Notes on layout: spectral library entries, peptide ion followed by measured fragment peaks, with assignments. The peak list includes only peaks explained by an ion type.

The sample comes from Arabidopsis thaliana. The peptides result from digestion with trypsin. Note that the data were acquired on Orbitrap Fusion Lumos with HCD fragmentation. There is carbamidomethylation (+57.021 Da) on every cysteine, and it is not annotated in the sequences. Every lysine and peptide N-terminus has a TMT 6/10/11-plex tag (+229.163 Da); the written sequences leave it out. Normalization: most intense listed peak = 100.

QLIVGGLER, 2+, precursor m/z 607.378
mz = 175.119 height = 67 ann = y1
mz = 230.171 height = 100 ann = tag ion
mz = 287.135 height = 16 ann = y2-NH3
mz = 330.235 height = 25 ann = a1
mz = 358.230 height = 55 ann = b1
mz = 471.315 height = 45 ann = b2
mz = 531.291 height = 15 ann = y5
mz = 584.399 height = 59 ann = b3
mz = 598.371 height = 11 ann = prec-H2O^2
mz = 598.867 height = 18 ann = prec-NH3^2
mz = 630.359 height = 21 ann = y6
mz = 683.469 height = 26 ann = b4
mz = 740.486 height = 13 ann = b5
mz = 743.444 height = 31 ann = y7
mz = 797.511 height = 49 ann = b6
mz = 856.529 height = 50 ann = y8
mz = 910.597 height = 21 ann = b7
Estimated confidence: 99%

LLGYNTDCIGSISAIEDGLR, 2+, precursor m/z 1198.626
mz = 175.119 height = 22 ann = y1
mz = 230.170 height = 62 ann = tag ion
mz = 315.259 height = 30 ann = a1
mz = 343.254 height = 61 ann = b1
mz = 345.225 height = 100 ann = y3
mz = 428.343 height = 7 ann = a2
mz = 456.339 height = 30 ann = b2
mz = 460.251 height = 10 ann = y4
mz = 513.360 height = 25 ann = b3
mz = 589.293 height = 6 ann = y5
mz = 648.429 height = 10 ann = a4
mz = 676.424 height = 10 ann = b4
mz = 790.464 height = 9 ann = b5
mz = 860.447 height = 8 ann = y8
mz = 891.519 height = 6 ann = b6
mz = 1006.539 height = 17 ann = b7
mz = 1007.543 height = 20 ann = b7 M+1
mz = 1060.563 height = 6 ann = y10
mz = 1117.584 height = 11 ann = y11
mz = 1166.572 height = 8 ann = b8
mz = 1230.672 height = 6 ann = y12
mz = 1231.668 height = 6 ann = y12 M+1
mz = 1390.688 height = 11 ann = y13
Estimated confidence: 99%